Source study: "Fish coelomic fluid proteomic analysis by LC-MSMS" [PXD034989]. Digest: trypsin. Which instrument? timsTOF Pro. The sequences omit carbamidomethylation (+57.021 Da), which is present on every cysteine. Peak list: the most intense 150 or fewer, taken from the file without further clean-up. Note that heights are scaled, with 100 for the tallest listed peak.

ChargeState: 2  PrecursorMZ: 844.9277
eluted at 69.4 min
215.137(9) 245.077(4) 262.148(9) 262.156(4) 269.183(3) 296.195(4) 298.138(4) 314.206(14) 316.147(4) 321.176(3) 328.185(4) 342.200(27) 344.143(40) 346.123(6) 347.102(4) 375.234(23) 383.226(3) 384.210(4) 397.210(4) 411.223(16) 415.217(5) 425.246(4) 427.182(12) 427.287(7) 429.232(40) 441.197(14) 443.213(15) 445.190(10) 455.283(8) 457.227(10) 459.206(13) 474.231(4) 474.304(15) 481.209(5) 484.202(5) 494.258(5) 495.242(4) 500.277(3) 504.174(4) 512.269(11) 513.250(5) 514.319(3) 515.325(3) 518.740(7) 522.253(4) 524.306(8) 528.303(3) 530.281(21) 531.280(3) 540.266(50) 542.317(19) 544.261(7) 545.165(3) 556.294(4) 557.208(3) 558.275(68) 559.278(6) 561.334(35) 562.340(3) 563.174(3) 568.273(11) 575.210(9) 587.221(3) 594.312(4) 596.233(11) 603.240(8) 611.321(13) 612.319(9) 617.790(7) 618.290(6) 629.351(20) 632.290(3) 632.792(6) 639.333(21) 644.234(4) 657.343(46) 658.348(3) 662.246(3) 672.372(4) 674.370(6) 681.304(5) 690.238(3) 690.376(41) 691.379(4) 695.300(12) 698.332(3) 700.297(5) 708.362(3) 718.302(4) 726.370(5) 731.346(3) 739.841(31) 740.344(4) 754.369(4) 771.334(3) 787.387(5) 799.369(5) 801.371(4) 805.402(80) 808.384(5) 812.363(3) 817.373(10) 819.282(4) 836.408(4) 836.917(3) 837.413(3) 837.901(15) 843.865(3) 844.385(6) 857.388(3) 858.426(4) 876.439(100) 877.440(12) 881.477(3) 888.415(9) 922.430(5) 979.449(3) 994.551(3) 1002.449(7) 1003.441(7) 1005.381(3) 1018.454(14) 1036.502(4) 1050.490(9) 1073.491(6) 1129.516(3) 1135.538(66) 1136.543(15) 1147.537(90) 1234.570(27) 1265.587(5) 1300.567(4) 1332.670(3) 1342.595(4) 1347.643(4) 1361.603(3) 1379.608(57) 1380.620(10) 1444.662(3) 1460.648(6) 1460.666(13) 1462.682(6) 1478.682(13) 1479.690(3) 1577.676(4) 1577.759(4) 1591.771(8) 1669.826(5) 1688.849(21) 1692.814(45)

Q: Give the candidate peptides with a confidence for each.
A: {"LIDLSPQNLVDCSSK": "99%"}

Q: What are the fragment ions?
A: 321.18 is y3; 481.21 is y4; 596.23 is y5; 695.30 is y6; 808.38 is y7; 922.43 is y8; 1050.49 is y9; 1147.54 is y10; 1234.57 is y11; 617.79 is y11^2+; 1347.64 is y12; 1462.68 is y13; 342.20 is b3; 455.28 is b4; 542.32 is b5; 881.48 is b8; 994.55 is b9; 1129.52 is y10-H2O; 1444.66 is y13-H2O; 524.31 is b5-H2O; 314.21 is a3; 427.29 is a4; 514.32 is a5; 836.41 is parent-NH3^2+; 1688.85 is parent; 618.29 is y11^2+ M+1; 836.92 is parent-NH3^2+ M+1; 837.41 is parent-NH3^2+ M+2

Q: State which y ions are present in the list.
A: y3, y4, y5, y6, y7, y8, y9, y10, y11, y12 and y13.